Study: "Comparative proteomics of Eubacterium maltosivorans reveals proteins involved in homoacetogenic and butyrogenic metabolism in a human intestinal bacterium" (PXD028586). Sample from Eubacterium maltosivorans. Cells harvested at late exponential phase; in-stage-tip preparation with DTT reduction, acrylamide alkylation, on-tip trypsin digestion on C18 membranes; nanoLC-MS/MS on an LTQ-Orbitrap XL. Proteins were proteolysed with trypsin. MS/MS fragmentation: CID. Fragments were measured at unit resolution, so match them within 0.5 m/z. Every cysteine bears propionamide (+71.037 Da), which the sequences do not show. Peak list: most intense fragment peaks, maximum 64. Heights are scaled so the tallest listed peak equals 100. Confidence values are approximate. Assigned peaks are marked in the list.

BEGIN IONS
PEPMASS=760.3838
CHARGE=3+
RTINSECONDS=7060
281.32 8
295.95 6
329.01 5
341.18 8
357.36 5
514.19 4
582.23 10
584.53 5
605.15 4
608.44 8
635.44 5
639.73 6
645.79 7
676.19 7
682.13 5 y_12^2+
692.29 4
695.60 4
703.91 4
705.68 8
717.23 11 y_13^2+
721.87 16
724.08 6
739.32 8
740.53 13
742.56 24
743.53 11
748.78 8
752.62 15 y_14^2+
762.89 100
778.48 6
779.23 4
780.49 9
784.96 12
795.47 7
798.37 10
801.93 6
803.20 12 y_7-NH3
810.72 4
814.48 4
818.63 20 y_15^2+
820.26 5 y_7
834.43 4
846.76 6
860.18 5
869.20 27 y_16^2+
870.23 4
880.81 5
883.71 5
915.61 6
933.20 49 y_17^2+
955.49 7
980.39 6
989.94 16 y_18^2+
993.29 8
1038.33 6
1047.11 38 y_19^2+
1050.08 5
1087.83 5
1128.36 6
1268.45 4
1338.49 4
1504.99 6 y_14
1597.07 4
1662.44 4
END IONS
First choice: DADLQTMAALLGMKTEDIQSK
Estimated confidence: 0.99
Modified residues: none
Elemental formula: C95H163N25O35S2
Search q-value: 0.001
From protein: Penicillin-binding transpeptidase domain-containing protein (CPZ25_003095, A0A4P9C4U1)
Position in protein: 193-213
Taxon: Eubacterium maltosivorans
Precursor neutral mass: 2278.130 Da